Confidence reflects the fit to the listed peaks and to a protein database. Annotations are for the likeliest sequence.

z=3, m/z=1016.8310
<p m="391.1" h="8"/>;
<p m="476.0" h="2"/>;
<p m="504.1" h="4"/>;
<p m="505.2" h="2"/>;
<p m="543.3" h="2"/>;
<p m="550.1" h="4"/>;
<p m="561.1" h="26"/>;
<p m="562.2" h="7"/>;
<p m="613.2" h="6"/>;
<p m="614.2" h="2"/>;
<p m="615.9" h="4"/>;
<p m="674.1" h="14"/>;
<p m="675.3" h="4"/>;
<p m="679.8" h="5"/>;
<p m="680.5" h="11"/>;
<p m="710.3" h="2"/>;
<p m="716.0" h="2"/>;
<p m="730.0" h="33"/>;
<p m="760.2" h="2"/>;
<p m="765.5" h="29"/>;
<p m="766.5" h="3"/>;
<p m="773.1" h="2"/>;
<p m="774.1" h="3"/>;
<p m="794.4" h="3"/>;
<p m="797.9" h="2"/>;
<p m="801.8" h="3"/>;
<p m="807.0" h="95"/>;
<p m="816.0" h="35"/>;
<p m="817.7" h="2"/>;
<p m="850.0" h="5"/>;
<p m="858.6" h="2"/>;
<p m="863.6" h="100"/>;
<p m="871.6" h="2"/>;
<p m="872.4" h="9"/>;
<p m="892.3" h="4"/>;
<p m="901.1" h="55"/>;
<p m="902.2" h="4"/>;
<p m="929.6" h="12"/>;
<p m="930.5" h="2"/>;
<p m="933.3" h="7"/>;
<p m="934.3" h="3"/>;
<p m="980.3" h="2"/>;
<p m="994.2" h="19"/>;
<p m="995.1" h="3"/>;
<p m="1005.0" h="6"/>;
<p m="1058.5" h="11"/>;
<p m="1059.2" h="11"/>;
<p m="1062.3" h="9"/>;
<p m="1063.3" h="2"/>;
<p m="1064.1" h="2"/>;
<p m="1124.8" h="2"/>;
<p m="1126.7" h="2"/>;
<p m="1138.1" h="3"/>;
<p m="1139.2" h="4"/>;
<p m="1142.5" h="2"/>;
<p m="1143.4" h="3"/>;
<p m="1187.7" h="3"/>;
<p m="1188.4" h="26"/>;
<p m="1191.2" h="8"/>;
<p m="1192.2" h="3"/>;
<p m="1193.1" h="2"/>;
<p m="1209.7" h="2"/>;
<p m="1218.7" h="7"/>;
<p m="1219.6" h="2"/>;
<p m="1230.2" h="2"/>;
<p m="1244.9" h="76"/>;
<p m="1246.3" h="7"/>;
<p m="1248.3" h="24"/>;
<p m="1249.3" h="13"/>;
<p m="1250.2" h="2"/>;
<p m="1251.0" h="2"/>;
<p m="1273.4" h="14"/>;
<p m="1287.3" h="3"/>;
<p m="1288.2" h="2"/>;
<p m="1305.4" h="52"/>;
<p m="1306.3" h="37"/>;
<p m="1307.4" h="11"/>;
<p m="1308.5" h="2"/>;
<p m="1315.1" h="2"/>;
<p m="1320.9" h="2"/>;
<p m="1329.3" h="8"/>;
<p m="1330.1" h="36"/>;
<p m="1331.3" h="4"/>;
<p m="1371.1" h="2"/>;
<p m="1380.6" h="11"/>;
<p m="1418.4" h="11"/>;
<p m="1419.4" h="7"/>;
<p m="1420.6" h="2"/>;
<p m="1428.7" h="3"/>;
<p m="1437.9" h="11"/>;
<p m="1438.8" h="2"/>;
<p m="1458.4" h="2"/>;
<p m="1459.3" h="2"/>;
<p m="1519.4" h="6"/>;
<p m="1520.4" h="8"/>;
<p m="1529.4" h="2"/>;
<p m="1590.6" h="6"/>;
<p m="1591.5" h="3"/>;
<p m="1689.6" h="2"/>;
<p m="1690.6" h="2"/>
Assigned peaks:
y_3 391.1
y_4 504.1
y_5 561.1
y_6 674.1
y_8 933.3
y_9 1062.3
y_11 1248.3
y_12 1305.4
y_13 1418.4
y_14 1519.4
y_15 1590.6
y_16 1689.6
b_3 613.2
b_4 710.3
b_7^2 550.1
b_9^2 680.5
b_10^2 730.0
b_11^2 765.5
b_12^2 816.0
b_13^2 872.4
b_14^2 901.1
b_15^2 929.6
b_16^2 994.2
b_17^2 1058.5
b_19^2 1188.4
b_20^2 1244.9
b_21^2 1273.4
b_22^2 1330.1
b_23^2 1380.6
b_24^2 1437.9
b_12-18^2 or b_12-17^2 807.0
y_4 iso1 505.2
y_5 iso1 562.2
b_3 iso1 614.2
y_8 iso1 934.3
y_9 iso1 1063.3
y_11 iso1 1249.3
y_12 iso1 1306.3
y_13 iso1 1419.4
y_15 iso1 1591.5
y_16 iso1 1690.6
Best match: (+229.16)-FVHPC(+57.02)TQMEVATIGGEEC(+57.02)VLGLTDR
P(correct): 99%
Formula: C127[13C]4H211N34[15N]O42S3
Calculated mass: 3047.4718 Da
Backbone bonds with an ion: 18 of 24
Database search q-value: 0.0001
Protein's organism: Mus musculus
Neutral mass: 3047.471 Da
Stretches of unproven order: F1-H3, C5-Q7, M8-E9, C18-V19

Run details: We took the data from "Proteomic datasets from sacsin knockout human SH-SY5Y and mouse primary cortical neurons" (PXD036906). The biological material was derived from Mus musculus. Proteins were subjected to digestion with trypsin. The experiment used CID for fragmentation. Fragments were measured at unit resolution, so match them within 0.5 m/z.